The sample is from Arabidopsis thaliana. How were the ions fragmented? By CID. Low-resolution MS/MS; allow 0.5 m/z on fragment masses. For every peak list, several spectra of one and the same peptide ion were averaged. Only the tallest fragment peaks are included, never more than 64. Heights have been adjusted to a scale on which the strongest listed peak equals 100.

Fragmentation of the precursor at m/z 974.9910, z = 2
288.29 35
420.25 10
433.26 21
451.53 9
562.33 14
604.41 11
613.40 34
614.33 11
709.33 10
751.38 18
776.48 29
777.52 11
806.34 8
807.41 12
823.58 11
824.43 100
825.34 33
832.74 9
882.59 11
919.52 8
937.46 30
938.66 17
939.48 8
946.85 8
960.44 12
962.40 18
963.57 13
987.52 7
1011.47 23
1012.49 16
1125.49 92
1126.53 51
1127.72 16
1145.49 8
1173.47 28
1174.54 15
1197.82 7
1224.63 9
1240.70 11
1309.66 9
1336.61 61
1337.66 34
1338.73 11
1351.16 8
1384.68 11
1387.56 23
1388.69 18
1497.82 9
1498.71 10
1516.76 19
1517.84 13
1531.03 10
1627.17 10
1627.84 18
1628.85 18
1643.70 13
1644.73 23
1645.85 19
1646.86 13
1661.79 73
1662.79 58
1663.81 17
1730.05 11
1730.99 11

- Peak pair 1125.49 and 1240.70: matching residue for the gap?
  Measured gap 115.21 versus residue mass 115.03: a match to aspartate (D).

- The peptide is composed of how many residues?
  Its length is 12 residues.

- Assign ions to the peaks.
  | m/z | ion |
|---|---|
| 288.29 | y2 |
| 433.26 | b1 |
| 562.33 | b2 |
| 613.40 | y5 |
| 614.33 | y5 iso1 |
| 709.33 | b3 |
| 776.48 | y6 |
| 777.52 | y6 iso1 |
| 806.34 | b4-H2O |
| 807.41 | b4-NH3 |
| 824.43 | b4 |
| 825.34 | b4 iso1 |
| 962.40 | y7 |
| 963.57 | y7 iso1 |
| 987.52 | b5 |
| 1125.49 | y8 |
| 1126.53 | y8 iso1 |
| 1173.47 | b6 |
| 1174.54 | b6 iso1 |
| 1240.70 | y9 |
| 1336.61 | b7 |
| 1337.66 | b7 iso1 |
| 1387.56 | y10 |
| 1388.69 | y10 iso1 |
| 1498.71 | y11-H2O |
| 1516.76 | y11 |
| 1517.84 | y11 iso1 |
| 1643.70 | b10-H2O |
| 1644.73 | b10-NH3 |
| 1645.85 | b10-NH3 iso1 |
| 1661.79 | b10 |
| 1662.79 | b10 iso1 |

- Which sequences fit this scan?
  (itraq8)-QEFDYWYPLDLR [99%]

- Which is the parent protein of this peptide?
  Leucine--tRNA ligase, cytoplasmic (At1g09620, F4I116), residues 661 to 672.